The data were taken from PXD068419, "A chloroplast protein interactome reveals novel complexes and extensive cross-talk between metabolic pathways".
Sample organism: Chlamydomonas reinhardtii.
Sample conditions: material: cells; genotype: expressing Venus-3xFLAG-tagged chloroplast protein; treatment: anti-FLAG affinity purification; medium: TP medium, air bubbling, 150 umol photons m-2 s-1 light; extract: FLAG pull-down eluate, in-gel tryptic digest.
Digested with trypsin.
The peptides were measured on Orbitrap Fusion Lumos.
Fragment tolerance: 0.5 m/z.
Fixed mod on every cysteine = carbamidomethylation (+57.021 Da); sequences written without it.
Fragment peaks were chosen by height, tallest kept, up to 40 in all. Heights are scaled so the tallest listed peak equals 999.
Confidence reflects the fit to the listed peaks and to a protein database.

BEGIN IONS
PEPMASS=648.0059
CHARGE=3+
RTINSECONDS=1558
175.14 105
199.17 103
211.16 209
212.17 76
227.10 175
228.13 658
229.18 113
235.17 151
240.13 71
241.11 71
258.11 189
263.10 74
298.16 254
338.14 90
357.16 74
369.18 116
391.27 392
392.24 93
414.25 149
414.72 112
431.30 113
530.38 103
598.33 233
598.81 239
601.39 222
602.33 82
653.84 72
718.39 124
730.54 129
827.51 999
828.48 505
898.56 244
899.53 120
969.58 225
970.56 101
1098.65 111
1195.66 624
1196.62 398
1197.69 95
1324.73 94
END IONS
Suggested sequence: VQYVQEPEAAPEAVKQR - 99%
Modifications: none; Monoisotopic mass: 1940.9956 Da; Precursor mass error: +0.1 ppm; Share of listed intensity explained: 73%; Bonds covered: 13 of 16; Source protein: Ocp3 (OCP3, B0F9V8); Species: Chlamydomonas reinhardtii; Order not shown by the fragments: V1-Q2, V4-Q5, K15-Q16
Fragment matches: y7 (827.51), b2 (228.13), y11 (1195.66), y7 M+1 (828.48), y11 M+1 (1196.62), b3 (391.27), y8 (898.56), y11^2+ (598.81), y9 (969.58), y5 (601.39), b2-NH3 (211.16), y6 (730.54), y8 M+1 (899.53), y3 (431.30), y7^2+ (414.72), y10 (1098.65), y1 (175.14), y4 (530.38), y9 M+1 (970.56), y12 (1324.73), b3 M+1 (392.24), y5 M+1 (602.33), y12-H2O^2+ (653.84)